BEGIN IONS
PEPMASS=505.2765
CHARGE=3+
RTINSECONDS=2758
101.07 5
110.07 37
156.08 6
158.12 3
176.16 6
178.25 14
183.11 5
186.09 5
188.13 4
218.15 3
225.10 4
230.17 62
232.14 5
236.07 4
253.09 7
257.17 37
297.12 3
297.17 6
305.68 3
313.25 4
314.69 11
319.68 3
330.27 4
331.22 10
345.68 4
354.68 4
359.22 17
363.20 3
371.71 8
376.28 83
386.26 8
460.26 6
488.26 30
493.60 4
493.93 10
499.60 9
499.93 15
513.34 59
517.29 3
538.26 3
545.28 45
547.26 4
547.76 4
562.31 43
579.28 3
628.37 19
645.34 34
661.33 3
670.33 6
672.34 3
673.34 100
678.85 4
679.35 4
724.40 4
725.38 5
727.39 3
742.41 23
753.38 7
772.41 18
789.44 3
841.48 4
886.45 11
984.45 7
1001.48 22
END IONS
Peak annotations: 376.28 is y1+ +K[+229.1629], 513.34 is y2+ +H, 257.17 is y2++, 628.37 is y3+ +D, 314.69 is y3++, 742.41 is y4+ +N, 371.71 is y4++, 841.48 is y5+ +V, 359.22 is b1+ +[+229.1629]-E, 488.26 is b2+ +E, 545.28 is b3+ +G, 673.34 is b4+ +Q, 772.41 is b5+ +V, 886.45 is b6+ +N, 1001.48 is b7+ +D, 305.68 is y3-H2O++, 724.40 is y4-H2O+, 725.38 is y4-NH3+, 363.20 is y4-NH3++, 984.45 is b7-NH3+, 331.22 is a1+, 460.26 is a2+, 517.29 is a3+, 645.34 is a4+, 499.60 is parent-NH3+++, 186.09 is int(GQ), 225.10 is int(DH-CO), 253.09 is int(DH), 101.07 is immonium Q, 110.07 is immonium H, 230.17 is intact tag, 499.93 is parent-NH3+++ M+1
Proposed peptide: [+229.1629]-EEGQVNDHK[+229.1629]
Conf.: 99%
Alternative assignments: none
Calculated mass: 1512.7938 Da
Precursor mass error: +9.1 ppm
Protein's organism: Desulfitobacterium hafniense
Stretches of unproven order: none

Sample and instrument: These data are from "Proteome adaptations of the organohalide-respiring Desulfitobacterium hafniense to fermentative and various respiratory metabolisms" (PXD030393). Material from Desulfitobacterium hafniense DCB-2 was analysed. The sample: strain: DCB-2; material: cells; extract: OFF-Gel peptide fraction; fraction: 01. The protein sample was treated with trypsin for digestion. Mass spectrometer Orbitrap Fusion Lumos, fragmentation HCD.